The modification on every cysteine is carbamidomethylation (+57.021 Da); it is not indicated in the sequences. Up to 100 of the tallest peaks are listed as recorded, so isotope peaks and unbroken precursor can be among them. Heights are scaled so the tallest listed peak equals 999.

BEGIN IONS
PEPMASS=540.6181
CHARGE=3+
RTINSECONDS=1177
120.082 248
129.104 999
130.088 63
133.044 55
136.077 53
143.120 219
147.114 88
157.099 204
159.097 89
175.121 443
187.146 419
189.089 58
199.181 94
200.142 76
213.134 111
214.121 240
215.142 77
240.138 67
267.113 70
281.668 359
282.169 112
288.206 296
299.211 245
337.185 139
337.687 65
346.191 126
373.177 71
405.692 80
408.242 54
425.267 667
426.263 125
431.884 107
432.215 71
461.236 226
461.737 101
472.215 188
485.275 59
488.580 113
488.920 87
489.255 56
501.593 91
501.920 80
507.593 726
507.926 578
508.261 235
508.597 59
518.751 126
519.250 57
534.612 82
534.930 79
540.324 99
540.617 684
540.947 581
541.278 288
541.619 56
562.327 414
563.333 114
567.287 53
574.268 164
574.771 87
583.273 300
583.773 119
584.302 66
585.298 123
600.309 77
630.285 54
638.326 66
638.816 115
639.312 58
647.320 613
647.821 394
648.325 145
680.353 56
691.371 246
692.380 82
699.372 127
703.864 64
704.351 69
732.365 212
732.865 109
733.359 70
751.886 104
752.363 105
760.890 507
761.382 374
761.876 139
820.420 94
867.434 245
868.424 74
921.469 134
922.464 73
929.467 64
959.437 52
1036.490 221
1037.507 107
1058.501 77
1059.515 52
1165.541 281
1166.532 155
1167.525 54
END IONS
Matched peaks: a(2) = 129.10, b(2) = 157.10, y(1) = 175.12, y(3)²⁺ = 213.13, b(3) = 214.12, int. EH = 267.11, y(4)²⁺ = 281.67, y(4)²⁺+i = 282.17, y(2) = 288.21, int. GIK = 299.21, y(5)-H2O²⁺ = 337.19, y(5)-H2O²⁺+i = 337.69, y(5)²⁺ = 346.19, int. KED = 373.18, y(3)-NH3 = 408.24, y(3) = 425.27, y(7)²⁺ = 461.24, y(7)²⁺+i = 461.74, y(13)³⁺ = 507.59, y(13)³⁺+i = 507.93, y(13)³⁺+2i = 508.26, y(13)³⁺+3i = 508.60, y(8)²⁺ = 518.75, y(8)²⁺+i = 519.25, prec-H2O³⁺ = 534.61, prec³⁺ = 540.62, prec³⁺+i = 540.95, prec³⁺+2i = 541.28, y(4) = 562.33, y(4)+i = 563.33, y(9)-H2O²⁺ = 574.27, y(9)-H2O²⁺+i = 574.77, y(9)²⁺ = 583.27, y(9)²⁺+i = 583.77, y(10)-H2O²⁺ = 638.33, y(10)-NH3²⁺ = 638.82, y(10)-NH3²⁺+i = 639.31, y(10)²⁺ = 647.32, y(10)²⁺+i = 647.82, y(10)²⁺+2i = 648.33, y(5) = 691.37, y(5)+i = 692.38, b(7) = 699.37, y(11)²⁺ = 703.86, y(12)²⁺ = 732.37, y(12)²⁺+i = 732.87, y(13)-H2O²⁺ = 751.89, y(13)-NH3²⁺ = 752.36, y(13)²⁺ = 760.89, y(6) = 820.42, y(7) = 921.47, b(9) = 929.47, y(8) = 1036.49, b(10) = 1058.50, y(9) = 1165.54
Call: VGGIKEDTEEHHLR (very strong)
Chemical formula: C68H110N22O24
Calculated monoisotopic mass: 1618.8063 Da
Share of listed intensity explained: 73%
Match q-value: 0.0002
Observed mass: 1618.832 Da

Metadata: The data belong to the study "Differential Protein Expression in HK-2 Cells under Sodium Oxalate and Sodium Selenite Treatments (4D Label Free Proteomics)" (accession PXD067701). In terms of species, the sample is from Homo sapiens. The sample was digested using trypsin. Fragmentation: HCD; instrument: Q Exactive.